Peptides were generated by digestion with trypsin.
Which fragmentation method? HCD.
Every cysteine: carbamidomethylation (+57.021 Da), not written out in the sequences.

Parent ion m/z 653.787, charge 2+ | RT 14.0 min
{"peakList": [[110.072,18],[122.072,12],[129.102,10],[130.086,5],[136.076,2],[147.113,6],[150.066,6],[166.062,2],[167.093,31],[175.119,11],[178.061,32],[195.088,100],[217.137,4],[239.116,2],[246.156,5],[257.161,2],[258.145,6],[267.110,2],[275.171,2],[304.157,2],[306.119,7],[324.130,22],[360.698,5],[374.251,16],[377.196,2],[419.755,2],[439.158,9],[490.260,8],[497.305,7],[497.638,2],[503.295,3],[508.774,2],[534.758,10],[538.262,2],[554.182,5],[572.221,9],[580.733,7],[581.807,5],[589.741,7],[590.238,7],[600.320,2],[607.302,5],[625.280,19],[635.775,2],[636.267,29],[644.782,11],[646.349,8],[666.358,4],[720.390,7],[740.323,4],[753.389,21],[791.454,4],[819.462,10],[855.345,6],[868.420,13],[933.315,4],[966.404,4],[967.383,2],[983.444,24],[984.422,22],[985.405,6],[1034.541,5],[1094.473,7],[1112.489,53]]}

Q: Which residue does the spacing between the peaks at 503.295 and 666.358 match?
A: The residue mass of tyrosine (Y) is 163.063, which matches the gap of 163.063.

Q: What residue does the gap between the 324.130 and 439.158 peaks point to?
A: The residue mass of aspartate (D) is 115.027, which matches the gap of 115.028.

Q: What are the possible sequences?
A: GHEDDSYEARK, 0.99

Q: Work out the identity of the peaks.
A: 110.072 [Imm-H], 129.102 [y1-H2O], 130.086 [y1-NH3], 136.076 [Imm-Y], 147.113 [y1], 167.093 [a2], 195.088 [b2], 239.116 [HE-CO internal], 267.110 [HE internal], 306.119 [b3-H2O], 324.130 [b3], 374.251 [y3], 377.196 [y6++], 439.158 [b4], 503.295 [y4], 554.182 [b5], 572.221 [b10-NH3++], 580.733 [b10++], 625.280 [y10++], 644.782 [p-H2O++], 666.358 [y5], 753.389 [y6], 868.420 [y7], 933.315 [b8], 983.444 [y8], 1094.473 [y9-H2O], 1112.489 [y9]

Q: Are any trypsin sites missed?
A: The number of missed sites is 1: after R10.

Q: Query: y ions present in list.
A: y1, y3, y4, y5, y6, y7, y8, y9 and y10.